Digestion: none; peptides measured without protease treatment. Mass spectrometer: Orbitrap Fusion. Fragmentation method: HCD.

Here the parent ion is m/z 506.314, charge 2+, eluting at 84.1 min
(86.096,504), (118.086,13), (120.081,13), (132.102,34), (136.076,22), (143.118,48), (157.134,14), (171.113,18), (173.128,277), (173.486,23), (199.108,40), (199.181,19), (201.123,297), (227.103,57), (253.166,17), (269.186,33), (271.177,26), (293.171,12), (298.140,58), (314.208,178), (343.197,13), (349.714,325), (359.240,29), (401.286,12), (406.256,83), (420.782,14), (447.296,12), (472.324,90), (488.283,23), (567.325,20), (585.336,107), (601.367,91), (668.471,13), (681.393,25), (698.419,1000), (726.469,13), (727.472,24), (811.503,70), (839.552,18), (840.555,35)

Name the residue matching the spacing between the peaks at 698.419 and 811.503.
The spacing comes out at 113.084. That corresponds to leucine or isoleucine (L/I), residue mass 113.084.

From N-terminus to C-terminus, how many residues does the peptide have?
A total of 9 residues.

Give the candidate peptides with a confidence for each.
1) SLIPEALRL [98%]

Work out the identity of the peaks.
132.10 is y1 +L | 401.29 is y3 +LR | 472.32 is y4 +A | 601.37 is y5 +E | 698.42 is y6 +P | 349.71 is y6 2+ | 811.50 is y7 +I | 406.26 is y7 2+ | 201.12 is b2 +SL | 314.21 is b3 +I | 271.18 is y2-NH3 | 681.39 is y6-NH3 | 173.13 is a2 | 199.11 is int(PE-CO) | 227.10 is int(PE) | 298.14 is int(PEA) | 567.33 is int(PEALR) | 86.10 is imm(L/I)

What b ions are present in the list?
b2 and b3.

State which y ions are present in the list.
y1, y3, y4, y5, y6 and y7.